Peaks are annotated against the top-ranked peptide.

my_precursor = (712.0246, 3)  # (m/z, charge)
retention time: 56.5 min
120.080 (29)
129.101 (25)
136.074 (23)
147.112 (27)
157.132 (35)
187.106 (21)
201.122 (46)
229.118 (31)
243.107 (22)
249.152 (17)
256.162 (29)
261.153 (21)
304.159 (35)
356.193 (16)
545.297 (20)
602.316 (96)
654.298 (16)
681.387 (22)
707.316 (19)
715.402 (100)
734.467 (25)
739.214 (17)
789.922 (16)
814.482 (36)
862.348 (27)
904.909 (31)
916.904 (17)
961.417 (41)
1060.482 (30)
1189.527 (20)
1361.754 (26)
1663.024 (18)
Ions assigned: [(129.101, "y1-H2O"), (147.112, "y1"), (201.122, "b2"), (243.107, "internal GGQ"), (261.153, "y2"), (545.297, "y5"), (602.316, "y6"), (715.402, "y7"), (814.482, "y8"), (862.348, "b8"), (961.417, "b9"), (1060.482, "b10"), (1189.527, "b11")]
Proposed sequence: VTDAQTMDVVEMVLGGQVNK 0.99
Intensity explained: 53% | Backbone bonds with an ion: 11 of 19

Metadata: The enzyme used for digestion was trypsin. The instrument was Orbitrap Exploris 480, and the fragmentation method was HCD.